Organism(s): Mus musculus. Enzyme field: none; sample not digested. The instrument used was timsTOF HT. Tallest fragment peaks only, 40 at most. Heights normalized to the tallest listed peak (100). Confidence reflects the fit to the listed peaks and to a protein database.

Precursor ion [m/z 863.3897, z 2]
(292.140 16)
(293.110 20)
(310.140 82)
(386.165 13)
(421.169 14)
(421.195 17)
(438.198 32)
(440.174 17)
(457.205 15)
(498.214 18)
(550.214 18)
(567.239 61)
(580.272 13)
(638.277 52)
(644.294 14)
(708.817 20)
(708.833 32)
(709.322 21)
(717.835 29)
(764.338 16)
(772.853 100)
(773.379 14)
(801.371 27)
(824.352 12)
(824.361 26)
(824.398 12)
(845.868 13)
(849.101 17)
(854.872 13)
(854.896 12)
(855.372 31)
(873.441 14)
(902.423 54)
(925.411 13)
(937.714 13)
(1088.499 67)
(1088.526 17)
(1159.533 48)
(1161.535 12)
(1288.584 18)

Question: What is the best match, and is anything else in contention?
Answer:
* LSDDDRVTWAEQQY: confident

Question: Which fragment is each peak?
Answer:
310.140,y2
438.198,y3
567.239,y4
638.277,y5
824.361,y6
925.411,y7
801.371,b7
902.423,b8
1088.499,b9
1159.533,b10
580.272,b10++
1288.584,b11
708.817,b12++
772.853,b13++
293.110,y2-NH3
421.169,y3-NH3
550.214,y4-NH3
764.338,b13-NH3++
773.379,a7
854.872,p-NH3++
386.165,int(EQQ)
457.205,int(AEQQ)
709.322,b12++ isotope

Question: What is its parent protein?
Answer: Neuroendocrine convertase 1 (Pcsk1, P63239), residues 90 to 103 (other genes whose proteins hold it: 1).

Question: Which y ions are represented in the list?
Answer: y2, y3, y4, y5, y6 and y7.